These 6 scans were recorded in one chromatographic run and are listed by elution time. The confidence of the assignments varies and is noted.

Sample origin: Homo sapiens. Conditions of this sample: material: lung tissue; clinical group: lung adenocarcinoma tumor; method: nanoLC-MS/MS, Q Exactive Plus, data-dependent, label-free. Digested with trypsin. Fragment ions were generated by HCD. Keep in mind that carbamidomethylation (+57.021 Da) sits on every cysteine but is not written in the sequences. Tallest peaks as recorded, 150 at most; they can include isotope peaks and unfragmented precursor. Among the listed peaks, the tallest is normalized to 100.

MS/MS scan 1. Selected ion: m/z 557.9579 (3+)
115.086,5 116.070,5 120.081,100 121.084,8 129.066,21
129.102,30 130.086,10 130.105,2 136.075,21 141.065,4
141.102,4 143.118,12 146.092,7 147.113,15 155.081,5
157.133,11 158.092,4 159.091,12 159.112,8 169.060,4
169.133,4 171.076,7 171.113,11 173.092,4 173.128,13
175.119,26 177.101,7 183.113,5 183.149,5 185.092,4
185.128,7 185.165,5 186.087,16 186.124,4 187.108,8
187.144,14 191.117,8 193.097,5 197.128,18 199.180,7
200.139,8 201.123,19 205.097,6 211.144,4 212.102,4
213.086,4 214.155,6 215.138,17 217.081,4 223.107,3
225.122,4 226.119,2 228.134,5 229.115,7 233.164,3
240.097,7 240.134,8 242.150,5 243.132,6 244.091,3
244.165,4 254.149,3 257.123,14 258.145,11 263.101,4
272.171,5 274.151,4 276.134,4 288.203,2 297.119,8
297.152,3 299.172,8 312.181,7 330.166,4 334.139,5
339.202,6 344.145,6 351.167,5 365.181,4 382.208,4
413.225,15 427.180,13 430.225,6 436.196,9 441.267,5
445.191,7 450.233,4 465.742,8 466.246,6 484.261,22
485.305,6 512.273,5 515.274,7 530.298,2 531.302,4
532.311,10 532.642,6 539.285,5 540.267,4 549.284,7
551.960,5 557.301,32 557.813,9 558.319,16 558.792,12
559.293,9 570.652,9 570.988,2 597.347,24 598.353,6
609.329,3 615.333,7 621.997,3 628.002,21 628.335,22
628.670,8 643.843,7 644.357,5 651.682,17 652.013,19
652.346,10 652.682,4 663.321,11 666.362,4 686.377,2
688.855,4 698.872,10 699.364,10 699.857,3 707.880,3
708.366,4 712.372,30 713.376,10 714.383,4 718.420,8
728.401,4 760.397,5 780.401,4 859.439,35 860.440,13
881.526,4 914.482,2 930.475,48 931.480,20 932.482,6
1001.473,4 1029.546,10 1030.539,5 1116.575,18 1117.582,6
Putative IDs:
- AGQQGLSVAFDLATHR selected as M+1, 90%
Calculated monoisotopic mass: 1669.8536 Da
Ion assignments:
175.119	y1
312.181	y2
413.225	y3
484.261	y4
597.347	y5
299.172	y5 2+
712.372	y6
859.439	y7
430.225	y7 2+
930.475	y8
465.742	y8 2+
1029.546	y9
515.274	y9 2+
1116.575	y10
615.333	y11 2+
643.843	y12 2+
707.880	y13 2+
129.066	b2
257.123	b3
158.092	y1-NH3
698.872	y13-H2O 2+
699.364	y13-NH3 2+
240.097	b3-NH3
143.118	int. GL-CO
155.081	int. AT-H2O
157.133	int. LA-CO
159.112	int. SV-CO
171.113	int. GL
173.092	int. AT
173.128	int. LS-CO
183.113	int. LS-H2O
185.128	int. LA
186.087	int. GQ
187.108	int. SV
201.123	int. LS
229.115	int. DL
240.134	int. GLS-H2O
258.145	int. GLS
263.101	int. FD
334.139	int. AFD
120.081	imm. F
121.084	imm. F M+1
466.246	y8 2+ M+1
598.353	y5 M+1
713.376	y6 M+1
714.383	y6 M+2
860.440	y7 M+1
931.480	y8 M+1
932.482	y8 M+2
1117.582	y10 M+1

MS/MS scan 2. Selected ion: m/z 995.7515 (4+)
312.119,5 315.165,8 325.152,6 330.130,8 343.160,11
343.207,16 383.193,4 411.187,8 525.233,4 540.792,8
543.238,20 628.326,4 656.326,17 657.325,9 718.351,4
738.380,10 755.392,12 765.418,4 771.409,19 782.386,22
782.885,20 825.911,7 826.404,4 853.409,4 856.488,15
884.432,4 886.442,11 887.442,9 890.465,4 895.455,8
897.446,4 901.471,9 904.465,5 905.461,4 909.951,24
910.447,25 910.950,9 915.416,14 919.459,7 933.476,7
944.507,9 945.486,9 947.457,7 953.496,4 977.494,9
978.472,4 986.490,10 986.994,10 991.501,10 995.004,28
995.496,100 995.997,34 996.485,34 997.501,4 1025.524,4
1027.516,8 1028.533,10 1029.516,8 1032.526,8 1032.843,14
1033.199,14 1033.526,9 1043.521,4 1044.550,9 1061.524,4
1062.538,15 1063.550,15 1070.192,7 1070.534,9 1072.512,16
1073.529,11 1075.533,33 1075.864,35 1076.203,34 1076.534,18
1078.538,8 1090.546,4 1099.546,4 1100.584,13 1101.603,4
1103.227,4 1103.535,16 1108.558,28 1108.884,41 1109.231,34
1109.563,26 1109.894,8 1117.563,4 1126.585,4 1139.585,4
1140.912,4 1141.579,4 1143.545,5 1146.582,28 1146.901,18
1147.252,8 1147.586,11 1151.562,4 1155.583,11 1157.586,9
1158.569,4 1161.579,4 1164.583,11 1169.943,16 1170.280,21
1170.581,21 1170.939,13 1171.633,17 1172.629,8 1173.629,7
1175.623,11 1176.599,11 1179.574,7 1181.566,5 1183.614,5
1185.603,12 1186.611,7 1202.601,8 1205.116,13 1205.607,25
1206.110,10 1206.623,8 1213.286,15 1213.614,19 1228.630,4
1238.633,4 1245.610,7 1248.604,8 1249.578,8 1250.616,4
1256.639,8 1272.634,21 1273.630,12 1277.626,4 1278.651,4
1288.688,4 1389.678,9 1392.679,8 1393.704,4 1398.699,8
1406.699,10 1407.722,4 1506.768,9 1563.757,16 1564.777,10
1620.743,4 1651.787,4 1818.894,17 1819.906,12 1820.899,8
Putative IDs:
- GGVEEALVENSVETRPPPWLPASPGHSLWDSNNIPAR selected as M+1, 85%
- GGVEEALVEN[Deamidated]SVETRPPPWLPASPGHSLWDSNNIPAR, 5%
Deamidation and a 13C precursor both add about 1 Da.
Calculated monoisotopic mass: 3977.9660 Da
Ion assignments for the leading candidate:
343.207	y3
771.409	y7
886.442	y8
1072.512	y9
1185.603	y10
1272.634	y11
1563.757	y14
782.386	y14 2+
825.911	y15 2+
1818.894	y17
909.951	y17 2+
1205.116	y22 2+
1032.526	y28 3+
1075.533	y29 3+
1108.558	y30 3+
1169.943	y32 3+
343.160	b4
543.238	b6
656.326	b7
755.392	b8
884.432	b9
1392.679	y12-NH3
1099.546	y20-NH3 2+
1389.678	y25-NH3 2+
325.152	b4-H2O
525.233	b6-H2O
1248.604	b24-NH3 2+
315.165	a4
628.326	a7
995.496	p 4+
312.119	int. EEA-H2O
330.130	int. EEA
657.325	b7 M+1
782.885	y14 2+ M+1
887.442	y8 M+1
910.447	y17 2+ M+1
910.950	y17 2+ M+2
1075.864	y29 3+ M+1
1076.203	y29 3+ M+2
1076.534	y29 3+ M+3
1108.884	y30 3+ M+1
1170.280	y32 3+ M+1
1186.611	y10 M+1
1273.630	y11 M+1
1819.906	y17 M+1
1820.899	y17 M+2

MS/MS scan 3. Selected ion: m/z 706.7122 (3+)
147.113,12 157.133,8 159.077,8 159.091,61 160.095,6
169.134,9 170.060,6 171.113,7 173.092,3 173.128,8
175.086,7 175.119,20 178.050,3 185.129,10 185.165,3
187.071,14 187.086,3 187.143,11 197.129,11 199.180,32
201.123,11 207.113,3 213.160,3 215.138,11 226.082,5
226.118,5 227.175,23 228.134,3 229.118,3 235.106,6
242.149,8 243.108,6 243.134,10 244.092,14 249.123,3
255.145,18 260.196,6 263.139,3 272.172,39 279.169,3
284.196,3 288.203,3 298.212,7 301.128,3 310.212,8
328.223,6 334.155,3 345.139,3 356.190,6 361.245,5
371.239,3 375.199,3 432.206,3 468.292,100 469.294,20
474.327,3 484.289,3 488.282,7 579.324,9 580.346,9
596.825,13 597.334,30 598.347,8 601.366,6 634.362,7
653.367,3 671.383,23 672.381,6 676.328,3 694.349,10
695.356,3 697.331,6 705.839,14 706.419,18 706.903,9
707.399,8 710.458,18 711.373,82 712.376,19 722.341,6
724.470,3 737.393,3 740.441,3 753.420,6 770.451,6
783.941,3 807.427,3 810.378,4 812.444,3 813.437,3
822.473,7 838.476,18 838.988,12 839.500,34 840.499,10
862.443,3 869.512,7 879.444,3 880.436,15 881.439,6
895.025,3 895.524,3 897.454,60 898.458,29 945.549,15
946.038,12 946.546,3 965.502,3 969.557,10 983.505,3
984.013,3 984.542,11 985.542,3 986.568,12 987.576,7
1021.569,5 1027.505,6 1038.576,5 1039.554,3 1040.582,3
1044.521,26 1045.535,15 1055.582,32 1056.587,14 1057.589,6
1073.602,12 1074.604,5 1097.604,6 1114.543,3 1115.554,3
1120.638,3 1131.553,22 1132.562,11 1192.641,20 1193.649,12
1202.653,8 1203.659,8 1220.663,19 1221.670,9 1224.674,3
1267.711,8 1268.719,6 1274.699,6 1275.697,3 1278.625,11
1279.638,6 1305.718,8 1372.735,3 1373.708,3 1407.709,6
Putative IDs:
- KNQLLLEFSFWNEPVPR selected as M+1, 90%
Calculated monoisotopic mass: 2116.1106 Da
Ion assignments:
175.119	y1
272.172	y2
371.239	y3
468.292	y4
597.334	y5
711.373	y6
356.190	y6 2+
897.454	y7
1044.521	y8
1131.553	y9
1278.625	y10
484.289	b4
710.458	b6
839.500	b7
986.568	b8
1073.602	b9
1220.663	b10
255.145	y2-NH3
579.324	y5-H2O
694.349	y6-NH3
879.444	y7-H2O
880.436	y7-NH3
1027.505	y8-NH3
1114.543	y9-NH3
226.118	b2-NH3
580.346	b5-NH3
822.473	b7-NH3
969.557	b8-NH3
1055.582	b9-H2O
1202.653	b10-H2O
1203.659	b10-NH3
169.134	int. PV-CO
197.129	int. PV
199.180	int. LL-CO
207.113	int. FS-CO
215.138	int. LE-CO
226.082	int. NE-H2O
227.175	int. LL
235.106	int. FS
242.149	int. QL
243.108	int. NQ
243.134	int. LE
244.092	int. NE
301.128	int. WN
334.155	int. FW
159.091	imm. W
160.095	imm. W M+1
469.294	y4 M+1
695.356	y6-NH3 M+1
712.376	y6 M+1
840.499	b7 M+1
881.439	y7-NH3 M+1
898.458	y7 M+1
987.576	b8 M+1
1056.587	b9-H2O M+1
1057.589	b9-H2O M+2
1074.604	b9 M+1
1115.554	y9-NH3 M+1
1132.562	y9 M+1
1221.670	b10 M+1
1279.638	y10 M+1

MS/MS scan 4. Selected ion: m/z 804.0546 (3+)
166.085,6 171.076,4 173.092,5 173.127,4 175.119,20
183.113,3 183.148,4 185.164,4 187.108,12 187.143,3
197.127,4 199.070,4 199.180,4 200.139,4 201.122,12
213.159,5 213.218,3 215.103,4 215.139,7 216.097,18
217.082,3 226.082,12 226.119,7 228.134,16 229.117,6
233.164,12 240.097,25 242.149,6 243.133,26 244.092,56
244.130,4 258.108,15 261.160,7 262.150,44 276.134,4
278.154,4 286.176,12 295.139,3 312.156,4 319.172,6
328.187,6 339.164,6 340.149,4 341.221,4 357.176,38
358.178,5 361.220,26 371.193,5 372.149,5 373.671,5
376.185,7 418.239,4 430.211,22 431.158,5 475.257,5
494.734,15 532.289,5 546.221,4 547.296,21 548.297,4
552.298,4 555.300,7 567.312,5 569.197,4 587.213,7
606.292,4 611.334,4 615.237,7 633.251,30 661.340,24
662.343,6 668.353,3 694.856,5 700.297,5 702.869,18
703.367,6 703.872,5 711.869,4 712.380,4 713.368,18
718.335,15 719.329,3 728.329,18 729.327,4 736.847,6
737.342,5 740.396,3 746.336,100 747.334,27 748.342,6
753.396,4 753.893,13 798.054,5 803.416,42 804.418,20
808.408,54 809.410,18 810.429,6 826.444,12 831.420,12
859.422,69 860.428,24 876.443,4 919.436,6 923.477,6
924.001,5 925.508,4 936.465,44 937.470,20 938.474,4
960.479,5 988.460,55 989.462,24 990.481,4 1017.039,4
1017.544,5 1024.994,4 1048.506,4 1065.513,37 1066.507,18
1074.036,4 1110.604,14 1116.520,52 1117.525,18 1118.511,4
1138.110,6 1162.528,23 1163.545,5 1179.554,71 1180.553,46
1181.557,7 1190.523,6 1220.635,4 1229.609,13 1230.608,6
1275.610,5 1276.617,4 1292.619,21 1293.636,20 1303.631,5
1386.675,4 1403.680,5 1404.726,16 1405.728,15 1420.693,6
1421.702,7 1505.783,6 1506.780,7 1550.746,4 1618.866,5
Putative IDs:
- MLN[Deamidated]TSSLLEQLNEQFNWVSR, 75%
- MLNTSSLLEQLNEQFNWVSR selected as M+1, 20%
Ion assignments for the leading candidate:
175.119	y1
262.150	y2
361.220	y3
547.296	y4
661.340	y5
808.408	y6
936.465	y7
1065.513	y8
1179.554	y9
1292.619	y10
1420.693	y11
990.481	b9
919.436	y7-NH3
1162.528	y9-NH3
1275.610	y10-NH3
1403.680	y11-NH3
798.054	p-H2O 3+
339.164	int. LNE-H2O
357.176	int. LNE
371.193	int. LEQ
372.149	int. NEQ
358.178	int. LNE M+1
548.297	y4 M+1
662.343	y5 M+1
809.410	y6 M+1
937.470	y7 M+1
938.474	y7 M+2
1066.507	y8 M+1
1180.553	y9 M+1
1181.557	y9 M+2
1276.617	y10-NH3 M+1
1421.702	y11 M+1

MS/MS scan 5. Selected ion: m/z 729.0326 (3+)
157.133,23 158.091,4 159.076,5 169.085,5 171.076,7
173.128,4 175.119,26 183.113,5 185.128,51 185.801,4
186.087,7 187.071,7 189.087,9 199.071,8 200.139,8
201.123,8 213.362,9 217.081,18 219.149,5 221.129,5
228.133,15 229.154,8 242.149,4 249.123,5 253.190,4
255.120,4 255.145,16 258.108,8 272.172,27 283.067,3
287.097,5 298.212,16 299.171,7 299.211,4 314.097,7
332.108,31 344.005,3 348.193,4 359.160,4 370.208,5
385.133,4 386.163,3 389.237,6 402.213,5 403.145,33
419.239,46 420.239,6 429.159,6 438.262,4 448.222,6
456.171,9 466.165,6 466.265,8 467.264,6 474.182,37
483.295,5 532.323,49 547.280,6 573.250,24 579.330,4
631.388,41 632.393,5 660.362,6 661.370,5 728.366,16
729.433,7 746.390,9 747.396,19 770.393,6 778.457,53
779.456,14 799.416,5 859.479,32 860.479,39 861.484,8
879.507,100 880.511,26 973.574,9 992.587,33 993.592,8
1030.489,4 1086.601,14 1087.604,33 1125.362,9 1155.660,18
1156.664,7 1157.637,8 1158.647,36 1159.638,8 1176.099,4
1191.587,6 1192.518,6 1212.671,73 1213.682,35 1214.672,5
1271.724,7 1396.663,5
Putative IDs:
- DTDAAVGDNIGYITFVLFPR selected as M+1, 65%
- DTDAAVGDN[Deamidated]IGYITFVLFPR, 25%
Deamidation and a 13C precursor both add about 1 Da.
Ion assignments for the leading candidate:
175.119	y1
272.172	y2
419.239	y3
532.323	y4
631.388	y5
778.457	y6
879.507	y7
992.587	y8
1155.660	y9
1212.671	y10
217.081	b2
332.108	b3
403.145	b4
474.182	b5
573.250	b6
1192.518	b12
158.091	y1-NH3
255.145	y2-NH3
402.213	y3-NH3
199.071	b2-H2O
314.097	b3-H2O
385.133	b4-H2O
456.171	b5-H2O
189.087	a2
159.076	int. DA-CO
187.071	int. DA
200.139	int. NI-CO
221.129	int. TF-CO
228.133	int. NI
242.149	int. AAV
249.123	int. TF
258.108	int. DAA
287.097	int. GDN
299.171	int. AAVG
348.193	int. TFV
386.163	int. VGDN
448.222	int. NIGY
420.239	y3 M+1
632.393	y5 M+1
779.456	y6 M+1
880.511	y7 M+1
993.592	y8 M+1
1156.664	y9 M+1
1213.682	y10 M+1

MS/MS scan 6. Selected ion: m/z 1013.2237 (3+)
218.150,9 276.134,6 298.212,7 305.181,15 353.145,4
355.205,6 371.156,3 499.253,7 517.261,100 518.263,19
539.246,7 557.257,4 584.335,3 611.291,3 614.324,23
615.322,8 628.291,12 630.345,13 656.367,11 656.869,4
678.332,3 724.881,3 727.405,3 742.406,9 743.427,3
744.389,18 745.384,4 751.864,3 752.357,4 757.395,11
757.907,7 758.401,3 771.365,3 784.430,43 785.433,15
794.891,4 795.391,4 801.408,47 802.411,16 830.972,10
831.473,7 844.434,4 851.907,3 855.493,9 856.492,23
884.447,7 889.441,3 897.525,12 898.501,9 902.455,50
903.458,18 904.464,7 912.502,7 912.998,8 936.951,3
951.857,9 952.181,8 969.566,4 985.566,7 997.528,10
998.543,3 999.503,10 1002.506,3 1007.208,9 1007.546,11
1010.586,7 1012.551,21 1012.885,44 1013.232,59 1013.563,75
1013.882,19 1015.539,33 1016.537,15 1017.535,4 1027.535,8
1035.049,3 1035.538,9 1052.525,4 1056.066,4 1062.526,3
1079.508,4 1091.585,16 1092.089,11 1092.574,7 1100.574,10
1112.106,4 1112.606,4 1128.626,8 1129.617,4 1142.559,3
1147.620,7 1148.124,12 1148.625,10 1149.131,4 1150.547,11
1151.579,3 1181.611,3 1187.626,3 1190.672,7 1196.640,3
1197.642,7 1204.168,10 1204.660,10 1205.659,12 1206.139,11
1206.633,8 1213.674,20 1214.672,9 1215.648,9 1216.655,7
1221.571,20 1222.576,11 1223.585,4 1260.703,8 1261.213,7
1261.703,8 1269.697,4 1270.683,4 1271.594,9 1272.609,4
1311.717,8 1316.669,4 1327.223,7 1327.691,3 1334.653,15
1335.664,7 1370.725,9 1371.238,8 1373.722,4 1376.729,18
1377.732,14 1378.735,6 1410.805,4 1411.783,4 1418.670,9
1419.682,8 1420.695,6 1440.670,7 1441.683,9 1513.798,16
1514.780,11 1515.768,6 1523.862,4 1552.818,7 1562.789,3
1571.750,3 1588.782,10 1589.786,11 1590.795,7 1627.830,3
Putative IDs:
- AIISNKDILATNGVIHYIDELLIPDSAK selected as M+1, 90%
Calculated monoisotopic mass: 3035.6543 Da
Ion assignments:
218.150	y2
305.181	y3
517.261	y5
630.345	y6
743.427	y7
985.566	y9
1100.574	y10
1213.674	y11
1376.729	y12
1513.798	y13
757.395	y13 2+
1035.049	y19 2+
1091.585	y20 2+
1148.124	y21 2+
1205.659	y22 2+
1269.697	y23 2+
298.212	b3
742.406	b7
855.493	b8
1311.717	b13
656.367	b13 2+
1410.805	b14
1523.862	b15
830.972	b16 2+
912.502	b17 2+
1147.620	b21 2+
1204.168	b22 2+
1260.703	b23 2+
499.253	y5-H2O
1196.640	y11-NH3
1007.208	p-NH3 3+
1012.885	p 3+
371.156	int. PDSA
518.263	y5 M+1
656.869	b13 2+ M+1
831.473	b16 2+ M+1
856.492	b8 M+1
912.998	b17 2+ M+1
1007.546	p-NH3 3+ M+1
1092.089	y20 2+ M+1
1148.625	y21 2+ M+1
1149.131	y21 2+ M+2
1197.642	y11-NH3 M+1
1204.660	b22 2+ M+1
1214.672	y11 M+1
1261.213	b23 2+ M+1
1377.732	y12 M+1
1378.735	y12 M+2